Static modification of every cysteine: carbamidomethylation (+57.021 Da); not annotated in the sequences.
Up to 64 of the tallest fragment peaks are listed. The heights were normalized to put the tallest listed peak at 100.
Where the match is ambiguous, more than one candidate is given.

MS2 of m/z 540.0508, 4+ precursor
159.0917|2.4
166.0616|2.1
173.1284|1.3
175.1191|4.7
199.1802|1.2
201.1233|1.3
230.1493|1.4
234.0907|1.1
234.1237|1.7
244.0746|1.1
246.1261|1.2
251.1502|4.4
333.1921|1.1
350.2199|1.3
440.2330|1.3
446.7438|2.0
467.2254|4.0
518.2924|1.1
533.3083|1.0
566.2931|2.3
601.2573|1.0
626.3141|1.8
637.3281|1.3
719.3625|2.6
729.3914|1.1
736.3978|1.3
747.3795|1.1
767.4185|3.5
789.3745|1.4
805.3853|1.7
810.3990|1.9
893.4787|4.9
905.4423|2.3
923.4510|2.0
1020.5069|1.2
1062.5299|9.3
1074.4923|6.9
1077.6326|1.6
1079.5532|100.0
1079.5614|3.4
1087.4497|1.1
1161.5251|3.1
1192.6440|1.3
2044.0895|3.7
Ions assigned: imm. W = 159.0917, b2 = 251.1502, y2 = 333.1921, b3 = 350.2199, y4 = 533.3083, b6 = 637.3281, b7 = 736.3978, y6 = 767.4185, y9-NH3 = 1062.5299, y9 = 1079.5614, y10 = 1192.6440, y18 = 2044.0895
Candidate: IHVTADVTKIPTNPHTVWK, 99%
Chemical formula: C99H157N27O27 | Theoretical neutral mass: 2156.1742 Da | Mass error: -0.1 ppm | Intensity explained: 17% | Cleavages seen: 10 of 18 | Organism: Nematostella vectensis | Precursor neutral mass: 2156.174 Da

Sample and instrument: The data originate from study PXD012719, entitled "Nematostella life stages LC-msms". Taxonomy: Nematostella vectensis. The study compares proteomes, especially toxin abundances, across life stages of the sea anemone Nematostella vectensis. Unfertilized eggs (4 replicates) were re-run separately from other stages to avoid carry-over of abundant adult toxins, and one adult female sample was re-run for comparability with the earlier dataset. Digestion of the proteins employed trypsin. The mass spectrometer was Q Exactive. Where isotope peaks gave a fragment's charge, it was converted to its singly charged m/z.